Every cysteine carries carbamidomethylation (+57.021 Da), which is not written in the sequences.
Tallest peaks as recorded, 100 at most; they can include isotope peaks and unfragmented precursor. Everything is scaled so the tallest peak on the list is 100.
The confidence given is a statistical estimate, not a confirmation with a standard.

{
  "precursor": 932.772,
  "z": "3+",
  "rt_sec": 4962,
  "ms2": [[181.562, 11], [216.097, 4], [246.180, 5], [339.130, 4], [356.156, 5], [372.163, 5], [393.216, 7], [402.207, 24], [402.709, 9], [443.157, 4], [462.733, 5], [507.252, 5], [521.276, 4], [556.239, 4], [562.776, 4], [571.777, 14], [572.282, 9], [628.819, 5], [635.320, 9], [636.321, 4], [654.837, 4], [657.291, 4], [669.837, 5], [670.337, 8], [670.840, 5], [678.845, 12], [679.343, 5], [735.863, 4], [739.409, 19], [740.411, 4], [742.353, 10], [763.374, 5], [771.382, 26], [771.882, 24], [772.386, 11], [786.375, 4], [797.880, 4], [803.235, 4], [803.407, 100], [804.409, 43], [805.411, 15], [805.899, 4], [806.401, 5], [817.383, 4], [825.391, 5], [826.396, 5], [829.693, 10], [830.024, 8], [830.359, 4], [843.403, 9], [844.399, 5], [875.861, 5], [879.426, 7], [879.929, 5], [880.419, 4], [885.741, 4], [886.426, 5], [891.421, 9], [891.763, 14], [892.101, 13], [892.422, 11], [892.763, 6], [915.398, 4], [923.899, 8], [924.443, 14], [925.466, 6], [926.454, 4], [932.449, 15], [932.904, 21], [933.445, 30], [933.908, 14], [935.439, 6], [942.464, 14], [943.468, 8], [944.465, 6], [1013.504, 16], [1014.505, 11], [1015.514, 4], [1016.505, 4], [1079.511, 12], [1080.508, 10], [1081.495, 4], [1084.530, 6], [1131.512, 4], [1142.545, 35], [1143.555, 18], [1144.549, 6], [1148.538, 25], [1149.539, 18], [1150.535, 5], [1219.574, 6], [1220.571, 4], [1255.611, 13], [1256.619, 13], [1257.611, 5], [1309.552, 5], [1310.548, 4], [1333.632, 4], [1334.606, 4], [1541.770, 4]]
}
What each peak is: no assignments
Best candidate: no reliable match
Precursor neutral mass: 2795.294 Da

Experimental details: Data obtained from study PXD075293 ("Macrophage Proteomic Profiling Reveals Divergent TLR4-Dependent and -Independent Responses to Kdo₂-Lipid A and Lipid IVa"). Species of origin: Mus musculus. Experimental condition: strain: immortalized bone-marrow-derived macrophages (iBMDM); material: cells; genotype: wild type; treatment: Pam3CSK4 priming then transfected Kdo2-lipid A (double stimulation); time: 6 h priming then 24 h transfection. Protein digestion was performed with trypsin. MS instrument: LTQ Orbitrap Elite | fragmentation: HCD.